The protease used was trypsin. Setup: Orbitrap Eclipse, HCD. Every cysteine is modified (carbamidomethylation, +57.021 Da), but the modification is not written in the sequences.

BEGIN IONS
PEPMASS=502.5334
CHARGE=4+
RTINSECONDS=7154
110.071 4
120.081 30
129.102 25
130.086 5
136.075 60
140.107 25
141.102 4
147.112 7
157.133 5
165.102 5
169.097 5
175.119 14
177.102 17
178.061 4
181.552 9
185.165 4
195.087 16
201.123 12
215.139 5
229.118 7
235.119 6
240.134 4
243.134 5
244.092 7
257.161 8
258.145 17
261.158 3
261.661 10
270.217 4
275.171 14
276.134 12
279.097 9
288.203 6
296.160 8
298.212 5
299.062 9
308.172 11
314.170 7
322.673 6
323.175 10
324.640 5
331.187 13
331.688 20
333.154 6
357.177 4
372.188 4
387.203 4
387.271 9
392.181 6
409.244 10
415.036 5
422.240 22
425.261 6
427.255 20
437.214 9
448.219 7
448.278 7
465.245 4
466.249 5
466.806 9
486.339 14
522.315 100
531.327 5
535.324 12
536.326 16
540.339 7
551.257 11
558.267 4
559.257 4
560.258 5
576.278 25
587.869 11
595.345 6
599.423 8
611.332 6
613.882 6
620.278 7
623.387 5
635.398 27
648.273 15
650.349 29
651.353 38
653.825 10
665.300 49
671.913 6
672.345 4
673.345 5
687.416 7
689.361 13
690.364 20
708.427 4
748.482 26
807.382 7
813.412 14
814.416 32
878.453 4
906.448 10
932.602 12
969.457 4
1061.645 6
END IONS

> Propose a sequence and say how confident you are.
GHLENNPALEK[Propionyl]LLPHIR
Estimated confidence: 90%

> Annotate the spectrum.
175.12 -> y1, 288.20 -> y2, 425.26 -> y3, 522.32 -> y4, 261.66 -> y4++, 635.40 -> y5, 748.48 -> y6, 932.60 -> y7, 466.81 -> y7++, 1061.65 -> y8, 531.33 -> y8++, 587.87 -> y9++, 623.39 -> y10++, 671.91 -> y11++, 448.28 -> y11+++, 195.09 -> b2, 308.17 -> b3, 437.21 -> b4, 551.26 -> b5, 276.13 -> b5++, 665.30 -> b6, 333.15 -> b6++, 648.27 -> b6-NH3, 324.64 -> b6-NH3++, 296.16 -> ALE-H2O internal, 314.17 -> ALE internal, 357.18 -> LEN internal, 409.24 -> LEK[Propionyl]-H2O internal, 427.26 -> LEK[Propionyl] internal, 540.34 -> LEK[Propionyl]L internal, 595.35 -> PALEK[Propionyl] internal, 708.43 -> PALEK[Propionyl]L internal, 110.07 -> imm(H)